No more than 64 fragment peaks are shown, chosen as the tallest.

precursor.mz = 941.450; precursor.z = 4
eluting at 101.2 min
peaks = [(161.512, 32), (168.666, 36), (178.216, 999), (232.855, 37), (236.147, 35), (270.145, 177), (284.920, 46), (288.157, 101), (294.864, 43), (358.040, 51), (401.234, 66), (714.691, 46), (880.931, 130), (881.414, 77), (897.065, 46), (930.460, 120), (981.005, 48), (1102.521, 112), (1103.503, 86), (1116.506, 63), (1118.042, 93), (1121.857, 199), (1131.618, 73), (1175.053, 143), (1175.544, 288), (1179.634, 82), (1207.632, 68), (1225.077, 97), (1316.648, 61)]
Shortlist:
* STVIGPGELWM(ox)QVDDC(cam)VVAQNMHELFLEK(gg)MR [0.60]
Measured neutral mass: 3761.771 Da
Ions assigned: 270.145 (b3-18), 288.157 (b3), 401.234 (b4), 880.931 (y13^2), 930.460 (y14^2), 1102.521 (y26^3), 1175.053 (y18^2), 1179.634 (y8)

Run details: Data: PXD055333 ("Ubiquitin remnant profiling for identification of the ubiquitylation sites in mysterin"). The sample was obtained from Homo sapiens. Recorded for this sample: strain: HEK293T; material: cells; genotype: mysterin RING finger mutant (H4014N) overexpression; extract: K-ε-GG ubiquitin remnant peptide enrichment. Proteins were subjected to digestion with trypsin. Acquisition details: instrument Orbitrap Fusion Lumos, fragmentation HCD.